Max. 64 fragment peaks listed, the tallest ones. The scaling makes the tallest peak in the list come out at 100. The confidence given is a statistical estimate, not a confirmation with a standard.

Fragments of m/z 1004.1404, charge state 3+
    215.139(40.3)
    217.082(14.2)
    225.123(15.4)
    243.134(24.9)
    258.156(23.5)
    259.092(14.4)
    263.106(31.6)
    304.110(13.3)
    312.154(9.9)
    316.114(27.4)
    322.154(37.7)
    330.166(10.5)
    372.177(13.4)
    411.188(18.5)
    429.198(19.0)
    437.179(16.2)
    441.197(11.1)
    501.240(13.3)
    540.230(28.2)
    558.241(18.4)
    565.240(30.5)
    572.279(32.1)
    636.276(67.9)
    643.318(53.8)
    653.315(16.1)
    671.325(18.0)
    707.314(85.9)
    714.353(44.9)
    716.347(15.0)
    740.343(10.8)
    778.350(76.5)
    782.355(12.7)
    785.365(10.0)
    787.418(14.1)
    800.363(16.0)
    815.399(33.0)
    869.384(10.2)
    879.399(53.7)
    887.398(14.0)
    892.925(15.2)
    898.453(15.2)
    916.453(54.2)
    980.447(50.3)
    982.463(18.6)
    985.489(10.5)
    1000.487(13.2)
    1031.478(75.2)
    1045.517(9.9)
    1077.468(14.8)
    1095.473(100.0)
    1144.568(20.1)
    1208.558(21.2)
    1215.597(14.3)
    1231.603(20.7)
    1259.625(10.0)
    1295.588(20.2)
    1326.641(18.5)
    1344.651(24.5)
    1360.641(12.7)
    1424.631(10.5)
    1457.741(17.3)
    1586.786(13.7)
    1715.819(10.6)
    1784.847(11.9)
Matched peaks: 322.154 -> y2, 437.179 -> y3, 565.240 -> y4, 636.276 -> y5, 707.314 -> y6, 778.350 -> y7, 879.399 -> y8, 980.447 -> y9, 1095.473 -> y10, 1208.558 -> y11, 1295.588 -> y12, 1424.631 -> y13, 243.134 -> b2, 429.198 -> b4, 558.241 -> b5, 671.325 -> b6, 800.363 -> b7, 887.398 -> b8, 1000.487 -> b9, 1344.651 -> b12, 1457.741 -> b13, 1586.786 -> b14, 1715.819 -> b15, 258.156 -> y2-CH4SO, 501.240 -> y4-CH4SO, 572.279 -> y5-CH4SO, 643.318 -> y6-CH4SO, 714.353 -> y7-CH4SO, 815.399 -> y8-CH4SO, 916.453 -> y9-CH4SO, 1031.478 -> y10-CH4SO, 1077.468 -> y10-H2O, 1360.641 -> y13-CH4SO, 225.123 -> b2-H2O, 411.188 -> b4-H2O, 540.230 -> b5-H2O, 653.315 -> b6-H2O, 782.355 -> b7-H2O, 869.384 -> b8-H2O, 982.463 -> b9-H2O, 1326.641 -> b12-H2O, 1784.847 -> b16-H2O, 892.925 -> b16-H2O^2, 215.139 -> a2, 217.082 -> ES internal, 259.092 -> EE internal, 312.154 -> LES-H2O internal, 316.114 -> GEE internal, 330.166 -> LES internal, 372.177 -> EEL internal
Possible identities:
* ELGEELESLKSELEESIDTTAAAQDM(ox)R	0.99
Calculated mass: 3009.3972 Da
Matched intensity: 87%
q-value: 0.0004
Neutral mass: 3009.399 Da

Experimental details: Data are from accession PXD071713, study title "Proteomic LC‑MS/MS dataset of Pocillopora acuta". The sample comes from Pocillopora acuta. Recorded for this sample: material: whole larvae (pool of 10); time: planula larva. The sample was digested using trypsin. Fragmentation: HCD; instrument: Q Exactive HF.